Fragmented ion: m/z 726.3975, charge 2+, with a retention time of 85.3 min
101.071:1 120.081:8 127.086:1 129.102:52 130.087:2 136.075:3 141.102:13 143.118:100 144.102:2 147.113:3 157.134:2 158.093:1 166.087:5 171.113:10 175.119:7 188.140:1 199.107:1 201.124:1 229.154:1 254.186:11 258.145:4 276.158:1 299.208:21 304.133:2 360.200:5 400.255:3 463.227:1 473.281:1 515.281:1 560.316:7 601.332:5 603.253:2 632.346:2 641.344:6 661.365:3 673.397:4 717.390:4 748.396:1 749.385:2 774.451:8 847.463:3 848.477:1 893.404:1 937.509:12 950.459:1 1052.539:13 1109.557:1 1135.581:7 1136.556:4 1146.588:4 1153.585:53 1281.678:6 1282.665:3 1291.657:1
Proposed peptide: [Carbamidomethyl]-IKTDYTLSIANR
Estimated probability: 70%
Observed mass: 1450.780 Da
Peak labels:
136.08	imm(Y)
143.12	a1
158.09	y1-NH3
171.11	b1
175.12	y1
201.12	LS internal
299.21	b2
360.20	y3
400.26	b3
473.28	y4
515.28	b4
560.32	y5
641.34	y11^2
673.40	y6
717.39	precursor-H2O^2
774.45	y7
937.51	y8
1052.54	y9
1135.58	y10-H2O
1136.56	y10-NH3
1153.59	y10
1281.68	y11

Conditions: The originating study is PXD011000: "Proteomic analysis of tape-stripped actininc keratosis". The sample material stems from Homo sapiens. Recorded for this sample: material: skin stratum corneum (tape strip); clinical group: actinic keratosis lesion. The enzyme used for digestion was trypsin. Which instrument and fragmentation? Q Exactive and HCD.